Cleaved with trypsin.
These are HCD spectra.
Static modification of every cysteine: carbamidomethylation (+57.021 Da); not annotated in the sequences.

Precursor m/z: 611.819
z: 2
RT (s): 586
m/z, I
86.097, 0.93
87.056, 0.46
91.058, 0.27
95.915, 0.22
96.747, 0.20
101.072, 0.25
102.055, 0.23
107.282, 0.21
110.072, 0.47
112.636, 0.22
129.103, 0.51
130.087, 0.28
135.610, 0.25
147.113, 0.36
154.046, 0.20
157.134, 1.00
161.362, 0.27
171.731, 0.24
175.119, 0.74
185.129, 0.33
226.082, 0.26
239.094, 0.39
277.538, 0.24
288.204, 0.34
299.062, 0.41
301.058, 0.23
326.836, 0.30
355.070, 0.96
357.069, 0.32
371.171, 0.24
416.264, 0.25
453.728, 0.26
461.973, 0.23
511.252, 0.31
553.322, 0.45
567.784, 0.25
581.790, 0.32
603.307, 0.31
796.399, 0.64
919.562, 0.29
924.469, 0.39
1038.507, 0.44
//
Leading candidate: ALNQNEHQIR
P(correct): 99%
Modifications: none | Share of listed intensity explained: 52%
Peaks accounted for:
immonium L/I	86.097
immonium N	87.056
immonium Q	101.072
immonium E	102.055
immonium H	110.072
a2	157.134
y1	175.119
b2	185.129
y2	288.204
y3	416.264
y7-H2O²⁺	453.728
y8-NH3²⁺	511.252
y4	553.322
y9-NH3²⁺	567.784
prec-NH3²⁺	603.307
y6	796.399
y7	924.469
y8	1038.507